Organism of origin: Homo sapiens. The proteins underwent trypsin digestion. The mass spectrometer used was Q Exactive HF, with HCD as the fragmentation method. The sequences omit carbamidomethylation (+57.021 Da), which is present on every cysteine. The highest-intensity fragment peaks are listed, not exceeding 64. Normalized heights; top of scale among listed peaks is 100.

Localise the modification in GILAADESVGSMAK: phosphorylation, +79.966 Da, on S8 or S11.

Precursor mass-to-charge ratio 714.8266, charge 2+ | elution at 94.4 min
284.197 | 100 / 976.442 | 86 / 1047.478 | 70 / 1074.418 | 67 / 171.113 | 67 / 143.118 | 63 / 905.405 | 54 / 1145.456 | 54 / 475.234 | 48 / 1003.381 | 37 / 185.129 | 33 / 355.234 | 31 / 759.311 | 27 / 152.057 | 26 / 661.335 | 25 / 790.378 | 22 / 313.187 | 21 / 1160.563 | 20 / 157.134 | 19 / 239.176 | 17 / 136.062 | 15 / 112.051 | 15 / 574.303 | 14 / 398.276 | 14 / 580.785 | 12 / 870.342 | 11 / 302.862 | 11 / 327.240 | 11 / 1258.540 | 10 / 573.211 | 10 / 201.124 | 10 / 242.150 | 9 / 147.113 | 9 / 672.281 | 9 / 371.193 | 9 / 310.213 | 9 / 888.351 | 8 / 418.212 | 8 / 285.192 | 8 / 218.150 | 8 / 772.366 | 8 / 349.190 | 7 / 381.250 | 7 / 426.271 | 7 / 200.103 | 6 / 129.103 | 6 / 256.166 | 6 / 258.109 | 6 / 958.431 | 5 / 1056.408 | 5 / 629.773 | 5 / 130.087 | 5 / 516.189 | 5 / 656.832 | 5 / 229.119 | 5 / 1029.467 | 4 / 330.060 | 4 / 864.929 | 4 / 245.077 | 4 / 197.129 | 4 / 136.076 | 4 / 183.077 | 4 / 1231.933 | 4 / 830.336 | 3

Fits S11, not S8: y4+ at 516.189, y5+ at 573.211 and y6+ at 672.281. Site assignment: S11 (GILAADESVGS[Phospho]MAK).

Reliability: firm
Peak assignments: 129.103 = y1-H2O+, 130.087 = y1-NH3+, 143.118 = a2+, 147.113 = y1+, 157.134 = internal LA-CO, 171.113 = b2+, 185.129 = internal LA, 201.124 = y2-NH3+, 218.150 = y2+, 245.077 = internal DE, 256.166 = internal LAA, 258.109 = internal AAD, 284.197 = b3+, 327.240 = a4+, 349.190 = y3+, 355.234 = b4+, 371.193 = internal LAAD, 398.276 = a5+, 418.212 = y4-H3PO4+, 426.271 = b5+, 475.234 = y5-H3PO4+, 516.189 = y4+, 573.211 = y5+, 574.303 = y6-H3PO4+, 580.785 = y12-H3PO4++, 629.773 = y12++, 661.335 = y7-H3PO4+, 672.281 = y6+, 759.311 = y7+, 790.378 = y8-H3PO4+, 870.342 = y8-H2O+, 888.351 = y8+, 905.405 = y9-H3PO4+, 976.442 = y10-H3PO4+, 1003.381 = y9+, 1047.478 = y11-H3PO4+, 1056.408 = y10-H2O+, 1074.418 = y10+, 1145.456 = y11+, 1160.563 = y12-H3PO4+, 1258.540 = y12+